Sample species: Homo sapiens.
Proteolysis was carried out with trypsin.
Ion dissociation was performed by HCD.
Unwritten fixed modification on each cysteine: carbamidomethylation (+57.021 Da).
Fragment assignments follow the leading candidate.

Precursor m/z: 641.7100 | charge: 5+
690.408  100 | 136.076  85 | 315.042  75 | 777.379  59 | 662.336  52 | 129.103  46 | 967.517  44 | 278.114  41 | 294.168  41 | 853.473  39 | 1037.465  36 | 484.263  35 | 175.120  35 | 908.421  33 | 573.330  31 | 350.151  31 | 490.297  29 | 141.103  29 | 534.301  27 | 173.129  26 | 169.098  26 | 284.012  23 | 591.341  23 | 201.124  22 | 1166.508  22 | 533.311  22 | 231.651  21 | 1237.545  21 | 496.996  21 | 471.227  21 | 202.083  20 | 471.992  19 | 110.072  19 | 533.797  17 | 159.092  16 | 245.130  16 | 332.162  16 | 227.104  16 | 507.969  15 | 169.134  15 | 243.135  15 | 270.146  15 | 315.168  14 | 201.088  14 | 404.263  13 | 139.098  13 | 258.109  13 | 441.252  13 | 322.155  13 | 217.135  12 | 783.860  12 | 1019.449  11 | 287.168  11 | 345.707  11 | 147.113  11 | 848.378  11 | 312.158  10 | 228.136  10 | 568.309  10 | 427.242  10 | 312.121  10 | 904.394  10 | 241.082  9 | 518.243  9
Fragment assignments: 175.120 = y1 +R | 404.263 = y3 +TK | 533.311 = y4 +E | 777.379 = y6 +DE | 908.421 = y7 +M | 1037.465 = y8 +E | 1166.508 = y9 +E | 1237.545 = y10 +A | 783.860 = y13++ +SLE | 848.378 = y14++ +E | 294.168 = b2 +RH | 490.297 = b4 +PV | 591.341 = b5 +T | 690.408 = b6 +V | 345.707 = b6++ | 853.473 = b7 +Y | 427.242 = b7++ | 967.517 = b8 +N | 484.263 = b8++ | 533.797 = b9++ +V | 1019.449 = y8-H2O | 573.330 = b5-H2O | 287.168 = b5-H2O++ | 568.309 = b10-H2O++ | 173.129 = internal VT-CO | 201.088 = internal EA | 201.124 = internal VT | 243.135 = internal LE | 258.109 = internal QE | 278.114 = internal YN | 110.072 = imm(H) | 136.076 = imm(Y)
Proposed sequence: RHPVTVYNVSN(deam)LQESLEAEEMDEETKR 50%; or RHPVTVYNVSNLQ(deam)ESLEAEEMDEETKR 50%
Protein match: Zinc finger FYVE domain-containing protein 1 (ZFYVE1, Q9HBF4); Protein positions: 115-141; Species: Homo sapiens; Observed mass: 3203.514 Da